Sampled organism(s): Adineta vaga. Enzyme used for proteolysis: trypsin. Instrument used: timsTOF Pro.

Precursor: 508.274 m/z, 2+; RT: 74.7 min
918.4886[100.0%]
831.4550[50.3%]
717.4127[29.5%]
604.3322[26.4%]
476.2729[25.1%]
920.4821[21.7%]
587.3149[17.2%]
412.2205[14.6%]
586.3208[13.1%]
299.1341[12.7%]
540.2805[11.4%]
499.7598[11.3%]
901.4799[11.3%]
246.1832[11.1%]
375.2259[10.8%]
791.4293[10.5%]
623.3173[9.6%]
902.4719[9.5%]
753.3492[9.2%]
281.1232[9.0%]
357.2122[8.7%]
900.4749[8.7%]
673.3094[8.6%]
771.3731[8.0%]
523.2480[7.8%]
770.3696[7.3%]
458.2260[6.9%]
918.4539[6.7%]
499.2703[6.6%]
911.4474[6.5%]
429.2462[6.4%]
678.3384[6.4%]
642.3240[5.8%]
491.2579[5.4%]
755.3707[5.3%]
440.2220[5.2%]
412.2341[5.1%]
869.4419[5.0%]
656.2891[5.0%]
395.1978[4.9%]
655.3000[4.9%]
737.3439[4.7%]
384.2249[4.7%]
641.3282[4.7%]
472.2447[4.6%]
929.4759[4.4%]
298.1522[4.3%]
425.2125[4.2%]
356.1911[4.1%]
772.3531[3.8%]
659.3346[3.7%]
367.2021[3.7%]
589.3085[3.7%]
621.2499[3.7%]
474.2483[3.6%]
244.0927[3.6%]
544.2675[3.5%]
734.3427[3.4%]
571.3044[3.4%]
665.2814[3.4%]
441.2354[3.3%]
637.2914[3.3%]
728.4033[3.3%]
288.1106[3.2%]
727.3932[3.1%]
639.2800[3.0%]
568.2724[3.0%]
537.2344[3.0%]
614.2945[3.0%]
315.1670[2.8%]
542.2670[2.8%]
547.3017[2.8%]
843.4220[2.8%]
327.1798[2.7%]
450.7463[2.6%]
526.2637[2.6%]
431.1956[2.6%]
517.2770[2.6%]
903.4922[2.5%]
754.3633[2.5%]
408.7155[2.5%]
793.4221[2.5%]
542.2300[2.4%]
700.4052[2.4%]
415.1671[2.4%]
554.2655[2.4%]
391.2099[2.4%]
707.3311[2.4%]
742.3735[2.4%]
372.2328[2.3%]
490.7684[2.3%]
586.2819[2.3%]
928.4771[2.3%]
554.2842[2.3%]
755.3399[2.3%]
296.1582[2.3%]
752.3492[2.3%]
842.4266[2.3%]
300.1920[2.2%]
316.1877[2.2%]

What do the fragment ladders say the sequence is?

Converting the precursor at m/z 508.274 (2+) to neutral mass gives 1014.533 Da.

We read the y series from the C-terminus, starting from water plus a proton (19.018):
y2 246.1832: +227.1654 = a gap (could be K + V, in either order)
y3 375.2259: +129.0427 = E
y4 476.2729: +101.0470 = T
y5 604.3322: +128.0593 = Q
y6 717.4127: +113.0805 = L/I
y7 831.4550: +114.0423 = N
y8 918.4886: +87.0336 = S
Going from the last y ion to the whole peptide (MH+): 97.05 = P

b series, read from the N-terminus, starting from a proton (1.007):
b? 299.1341: +298.1268 = an open gap
b? 412.2205: +113.0864 = L/I
b? 540.2805: +128.0600 = Q
b? 641.3282: +101.0477 = T
b? 770.3696: +129.0414 = E
b? 869.4419: +99.0723 = V
Beyond the last b ion, up to the whole peptide (MH+, less water): 128.09 = K

PSNLQTEVK, calculated mass 1014.535 Da, is the peptide that was matched. Caveat: nothing in these steps tells L from I.

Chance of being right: 0.99
What each peak is:
246.1832 → y2
375.2259 → y3
476.2729 → y4
604.3322 → y5
717.4127 → y6
831.4550 → y7
918.4886 → y8
299.1341 → b3
412.2205 → b4
540.2805 → b5
641.3282 → b6
770.3696 → b7
869.4419 → b8
357.2122 → y3-H2O
586.3208 → y5-H2O
900.4749 → y8-H2O
450.7463 → y8-H2O++
281.1232 → b3-H2O
395.1978 → b4-NH3
523.2480 → b5-NH3
623.3173 → b6-H2O
753.3492 → b7-NH3
384.2249 → a4
742.3735 → a7
499.2703 → parent-H2O++
499.7598 → parent-NH3++
315.1670 → internal SNL
356.1911 → internal NLQ
458.2260 → internal QTEV
472.2447 → internal LQTE